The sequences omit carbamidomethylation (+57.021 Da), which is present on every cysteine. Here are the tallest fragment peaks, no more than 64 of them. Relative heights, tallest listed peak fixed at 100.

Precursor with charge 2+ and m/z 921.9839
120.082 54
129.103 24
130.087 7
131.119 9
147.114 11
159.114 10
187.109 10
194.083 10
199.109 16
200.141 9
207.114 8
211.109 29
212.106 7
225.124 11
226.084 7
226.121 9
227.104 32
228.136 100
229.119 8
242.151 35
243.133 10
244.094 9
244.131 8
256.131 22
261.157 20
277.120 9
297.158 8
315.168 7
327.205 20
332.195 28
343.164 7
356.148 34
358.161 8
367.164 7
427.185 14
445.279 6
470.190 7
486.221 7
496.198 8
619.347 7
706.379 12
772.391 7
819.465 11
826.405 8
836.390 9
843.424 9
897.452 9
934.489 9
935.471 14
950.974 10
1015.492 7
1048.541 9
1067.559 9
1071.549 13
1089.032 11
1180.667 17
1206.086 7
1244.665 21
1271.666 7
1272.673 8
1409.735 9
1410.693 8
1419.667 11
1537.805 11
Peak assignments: 242.151 [b2] | 332.195 [y3] | 129.103 [y1-H2O] | 1244.665 [y11] | 1180.667 [y11-CH4SO] | 225.124 [b2-NH3] | 147.114 [y1] | 1048.541 [y9] | 836.390 [y7] | 315.168 [y3-NH3] | 772.391 [y7-CH4SO] | 130.087 [y1-NH3]
Putative IDs:
* IQLDEPVLVM[Oxidation]DLEGQK	90%
PTMs: oxidation on M10
Intensity explained: 21%
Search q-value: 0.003
Observed mass: 1841.953 Da
Stretches of unproven order: I1-Q2, L3-E5, P6-V7, L8-V9, M10-E13, G14-Q15

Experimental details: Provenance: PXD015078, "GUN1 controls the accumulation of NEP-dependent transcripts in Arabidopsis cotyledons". Sampled organism(s): Arabidopsis thaliana. Recorded for this sample: strain: Col-0; genotype: wild type; material: seedlings (cotyledons); treatment: lincomycin; time: 6 days after sowing; extract: soluble protein fraction. Digestion of the proteins employed trypsin. The spectra were recorded on Q Exactive.